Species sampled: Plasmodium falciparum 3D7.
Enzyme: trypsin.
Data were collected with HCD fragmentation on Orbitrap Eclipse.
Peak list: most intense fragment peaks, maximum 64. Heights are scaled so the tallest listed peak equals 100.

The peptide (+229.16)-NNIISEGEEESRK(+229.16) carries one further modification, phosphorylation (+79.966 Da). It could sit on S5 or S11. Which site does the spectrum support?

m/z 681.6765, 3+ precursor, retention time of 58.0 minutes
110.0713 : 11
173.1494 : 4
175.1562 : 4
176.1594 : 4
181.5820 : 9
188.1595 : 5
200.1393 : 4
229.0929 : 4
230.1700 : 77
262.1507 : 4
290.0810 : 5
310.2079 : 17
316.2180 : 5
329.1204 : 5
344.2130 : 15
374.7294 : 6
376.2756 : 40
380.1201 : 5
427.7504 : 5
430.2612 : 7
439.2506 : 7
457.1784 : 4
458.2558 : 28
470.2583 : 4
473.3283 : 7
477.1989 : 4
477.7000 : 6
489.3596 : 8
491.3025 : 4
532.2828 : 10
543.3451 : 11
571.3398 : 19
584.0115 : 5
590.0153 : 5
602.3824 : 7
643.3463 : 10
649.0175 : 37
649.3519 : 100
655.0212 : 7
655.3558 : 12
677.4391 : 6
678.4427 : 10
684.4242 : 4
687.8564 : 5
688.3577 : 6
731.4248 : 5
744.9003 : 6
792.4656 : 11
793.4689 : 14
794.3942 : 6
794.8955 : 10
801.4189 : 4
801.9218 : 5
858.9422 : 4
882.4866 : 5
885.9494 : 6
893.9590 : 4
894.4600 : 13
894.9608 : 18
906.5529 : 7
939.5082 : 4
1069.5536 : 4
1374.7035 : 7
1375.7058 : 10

S5 carries the modification: (+229.16)-NNIIS(+79.97)EGEEESRK(+229.16). S5, not S11, is consistent with y_3++ at 310.2079, y_5++ at 439.2506 and y_7++ at 532.2828.

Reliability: firm
Ions assigned: {"intact tag": 230.1700, "y_3++": 310.2079, "a_1": 316.2180, "b_1": 344.2130, "y_4++": 374.7294, "y_1": 376.2756, "a_2": 430.2612, "y_5++": 439.2506, "b_2": 458.2558, "y_7++": 532.2828, "a_3": 543.3451, "b_3": 571.3398, "y_3-NH3": 602.3824, "parent-H3PO4+++": 649.0175, "b_4": 684.4242, "y_10-H3PO4++": 687.8564, "y_10-H3PO4++ 13C": 688.3577, "y_4-NH3": 731.4248, "y_12-H3PO4++": 801.4189, "y_12-H3PO4++ 13C": 801.9218, "b_6-H3PO4": 882.4866, "b_7-H3PO4": 939.5082, "y_10-H3PO4": 1374.7035, "y_10-H3PO4 13C": 1375.7058}